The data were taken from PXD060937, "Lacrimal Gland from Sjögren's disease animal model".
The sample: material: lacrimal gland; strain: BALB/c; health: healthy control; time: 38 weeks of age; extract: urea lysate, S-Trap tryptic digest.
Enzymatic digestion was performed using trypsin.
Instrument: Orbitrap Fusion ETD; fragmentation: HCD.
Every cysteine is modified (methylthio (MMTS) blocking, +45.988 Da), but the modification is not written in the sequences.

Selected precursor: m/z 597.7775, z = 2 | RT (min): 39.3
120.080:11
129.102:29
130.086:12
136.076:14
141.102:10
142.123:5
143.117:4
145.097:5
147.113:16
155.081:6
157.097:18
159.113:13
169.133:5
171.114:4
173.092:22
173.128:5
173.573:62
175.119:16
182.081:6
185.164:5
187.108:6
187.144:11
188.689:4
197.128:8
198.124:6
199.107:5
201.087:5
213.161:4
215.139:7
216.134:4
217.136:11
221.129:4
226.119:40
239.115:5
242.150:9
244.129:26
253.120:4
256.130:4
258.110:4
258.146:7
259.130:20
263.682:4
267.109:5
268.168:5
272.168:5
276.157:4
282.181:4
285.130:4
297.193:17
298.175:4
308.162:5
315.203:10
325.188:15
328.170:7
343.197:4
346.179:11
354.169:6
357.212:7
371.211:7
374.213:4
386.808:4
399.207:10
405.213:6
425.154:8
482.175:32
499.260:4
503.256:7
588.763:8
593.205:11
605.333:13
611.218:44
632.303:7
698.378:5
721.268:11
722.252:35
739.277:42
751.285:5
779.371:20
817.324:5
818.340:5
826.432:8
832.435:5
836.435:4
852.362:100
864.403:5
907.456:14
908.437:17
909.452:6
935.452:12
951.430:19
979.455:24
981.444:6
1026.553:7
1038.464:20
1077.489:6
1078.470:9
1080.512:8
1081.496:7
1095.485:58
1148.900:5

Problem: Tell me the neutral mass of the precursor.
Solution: Mass (neutral) 1193.540 Da, computed as (m/z − 1.00728) × 2.

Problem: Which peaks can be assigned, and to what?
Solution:
852.362  y7
1095.485  y10
611.218  y5
739.277  y6
226.119  b3-H2O
722.252  y6-NH3
482.175  y4
129.102  a2
244.129  b3
1038.464  y9
259.130  y2-NH3
951.430  y8
157.097  b2
147.113  y1
325.188  b4-H2O
159.113  int(SV-CO)
130.086  y1-NH3
593.205  y5-H2O
721.268  y6-H2O
315.203  a4
242.150  int(LQ)
425.154  y3
357.212  int(GSVL)
258.146  y2-H2O
187.108  int(SV)
185.164  int(VL-CO)
216.134  a3
276.157  y2
213.161  int(VL)
343.197  b4
258.110  int(QE)

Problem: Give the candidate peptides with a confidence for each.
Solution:
- VGSVLQEGCEK - 99%

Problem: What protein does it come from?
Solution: Succinate dehydrogenase [ubiquinone] flavoprotein subunit, mitochondrial (Sdha, Q8K2B3), residues 528 to 538.

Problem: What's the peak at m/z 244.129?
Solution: The peak at m/z 244.129 is assigned to b3, which represents the first 3 residues (VGS), charge 1+.